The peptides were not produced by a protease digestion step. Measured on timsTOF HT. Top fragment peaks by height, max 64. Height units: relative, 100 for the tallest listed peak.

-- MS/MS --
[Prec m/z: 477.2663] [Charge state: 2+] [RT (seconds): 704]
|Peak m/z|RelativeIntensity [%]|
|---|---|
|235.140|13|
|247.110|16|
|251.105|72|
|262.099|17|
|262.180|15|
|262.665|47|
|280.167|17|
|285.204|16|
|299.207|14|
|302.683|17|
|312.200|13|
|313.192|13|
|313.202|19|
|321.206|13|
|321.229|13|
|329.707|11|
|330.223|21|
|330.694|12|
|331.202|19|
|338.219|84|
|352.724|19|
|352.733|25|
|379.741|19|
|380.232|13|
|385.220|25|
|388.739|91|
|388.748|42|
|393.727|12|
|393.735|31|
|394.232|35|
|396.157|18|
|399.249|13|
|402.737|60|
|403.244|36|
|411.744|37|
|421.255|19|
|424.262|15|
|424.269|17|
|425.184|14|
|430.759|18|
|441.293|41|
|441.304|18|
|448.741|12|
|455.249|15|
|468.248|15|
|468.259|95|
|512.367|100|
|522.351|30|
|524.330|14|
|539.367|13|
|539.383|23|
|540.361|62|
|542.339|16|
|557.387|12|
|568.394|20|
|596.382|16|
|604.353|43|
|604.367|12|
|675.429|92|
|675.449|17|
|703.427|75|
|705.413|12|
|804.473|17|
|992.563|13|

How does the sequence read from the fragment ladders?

Neutral mass 952.518 Da (precursor m/z 477.2663, 2+).

Stepping through the b ions from the N-terminus, beginning from a proton (1.007):
b ion 313.202: +312.195 = tentatively R + R
b ion 441.293: +128.091 = K
b ion 540.361: +99.068 = V
b ion 703.427: +163.066 = Y
b ion 804.473: +101.046 = T
Step from the last b ion to MH+ less water: 131.04 = M

So far the sequence reads [312.195]KVYTM, with masses in place of the unread parts.

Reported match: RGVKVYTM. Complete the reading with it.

312.195: RGV, 312.191 by calculation
Whole peptide: calculated 952.516 Da, measured 952.518.

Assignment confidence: very strong, 99%
Ion assignments:
251.11  y2+
285.20  a3+
313.20  b3+
393.74  b7-H2O++
394.23  b7-NH3++
396.16  y3-H2O+
402.74  b7++
424.27  b4-NH3+
441.29  b4+
468.26  precursor-H2O++
512.37  a5+
522.35  b5-H2O+
540.36  b5+
675.43  a6+
703.43  b6+
804.47  b7+